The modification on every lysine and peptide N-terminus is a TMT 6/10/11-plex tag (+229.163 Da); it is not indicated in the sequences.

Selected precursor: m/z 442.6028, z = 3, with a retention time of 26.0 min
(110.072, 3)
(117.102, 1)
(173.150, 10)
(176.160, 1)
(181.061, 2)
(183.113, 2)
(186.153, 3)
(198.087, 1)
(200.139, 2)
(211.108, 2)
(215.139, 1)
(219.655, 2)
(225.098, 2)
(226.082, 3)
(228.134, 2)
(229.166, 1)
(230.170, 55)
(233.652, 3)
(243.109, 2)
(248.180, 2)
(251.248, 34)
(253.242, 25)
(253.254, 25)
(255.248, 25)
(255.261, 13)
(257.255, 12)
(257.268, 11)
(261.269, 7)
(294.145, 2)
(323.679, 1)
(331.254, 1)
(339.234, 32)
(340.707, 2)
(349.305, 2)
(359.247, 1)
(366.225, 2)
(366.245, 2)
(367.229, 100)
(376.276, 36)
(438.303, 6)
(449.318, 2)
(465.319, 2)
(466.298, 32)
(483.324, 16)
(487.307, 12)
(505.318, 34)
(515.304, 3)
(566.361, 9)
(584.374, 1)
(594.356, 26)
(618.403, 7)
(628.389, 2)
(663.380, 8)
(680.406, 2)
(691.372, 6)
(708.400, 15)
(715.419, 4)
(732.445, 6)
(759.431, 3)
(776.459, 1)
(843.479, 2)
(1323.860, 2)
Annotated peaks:
y1 +K: 376.276
y2 +E: 505.318
y3 +L: 618.403
y4 +N: 732.445
b1 +H: 367.229
b2 +V: 466.298
b2++: 233.652
b3 +Q: 594.356
b4 +N: 708.400
y1-NH3: 359.247
y2-H2O: 487.307
y4-NH3: 715.419
y5-NH3: 843.479
b4-NH3: 691.372
a1: 339.234
a2: 438.303
a3: 566.361
a4: 680.406
int VQ-CO: 200.139
int VQ: 228.134
int QN: 243.109
H immonium: 110.072
intact tag: 230.170
Match: HVQNLEK
Match confidence: almost certain, 99%
Calculated mass: 1324.7869 Da
Precursor mass error: -0.2 ppm
Bonds covered: 6 of 6
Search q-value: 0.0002

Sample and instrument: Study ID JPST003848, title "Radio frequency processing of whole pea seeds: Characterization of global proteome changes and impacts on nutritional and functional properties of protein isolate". Derived from Lathyrus oleraceus subsp. oleraceus. Digested with trypsin. Spectrometer: Q Exactive.